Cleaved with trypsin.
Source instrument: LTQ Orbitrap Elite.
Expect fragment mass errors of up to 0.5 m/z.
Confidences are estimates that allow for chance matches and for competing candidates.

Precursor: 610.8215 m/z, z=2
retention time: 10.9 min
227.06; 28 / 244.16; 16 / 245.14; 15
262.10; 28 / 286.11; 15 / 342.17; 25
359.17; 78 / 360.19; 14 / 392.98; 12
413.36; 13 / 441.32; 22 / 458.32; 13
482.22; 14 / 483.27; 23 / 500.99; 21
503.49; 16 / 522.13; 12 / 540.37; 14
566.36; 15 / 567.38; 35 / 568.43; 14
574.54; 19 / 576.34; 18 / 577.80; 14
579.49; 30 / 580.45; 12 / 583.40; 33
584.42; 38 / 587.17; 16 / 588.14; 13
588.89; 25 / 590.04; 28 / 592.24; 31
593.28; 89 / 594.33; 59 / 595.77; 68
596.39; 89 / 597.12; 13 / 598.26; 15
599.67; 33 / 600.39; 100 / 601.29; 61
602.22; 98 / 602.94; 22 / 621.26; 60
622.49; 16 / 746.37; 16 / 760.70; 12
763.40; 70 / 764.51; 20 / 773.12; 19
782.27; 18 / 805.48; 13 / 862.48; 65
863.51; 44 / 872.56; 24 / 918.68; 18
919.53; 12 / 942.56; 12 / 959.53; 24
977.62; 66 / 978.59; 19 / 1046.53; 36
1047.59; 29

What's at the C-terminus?
R = arginine.

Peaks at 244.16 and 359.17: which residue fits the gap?
The residue mass of aspartate (D) is 115.03, which matches the gap of 115.01.

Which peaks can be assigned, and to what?
b2-NH3 (227.06), b2 (244.16), y2-NH3 (286.11), b3-NH3 (342.17), b3 (359.17), b3 M+1 (360.19), b4 (458.32), y9++ (567.38), y5 (600.39), b5 (621.26), y6-NH3 (746.37), y6 (763.40), y6 M+1 (764.51), b7 (805.48), y7 (862.48), y7 M+1 (863.51), y8-H2O (959.53), y8 (977.62), y8 M+1 (978.59), b9 (1046.53), b9 M+1 (1047.59)

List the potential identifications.
SRDVYPSIQR
Estimated confidence: 99%

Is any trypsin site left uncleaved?
Count: 1. Location: after R2.

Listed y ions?
y5, y6, y7, y8 and y9.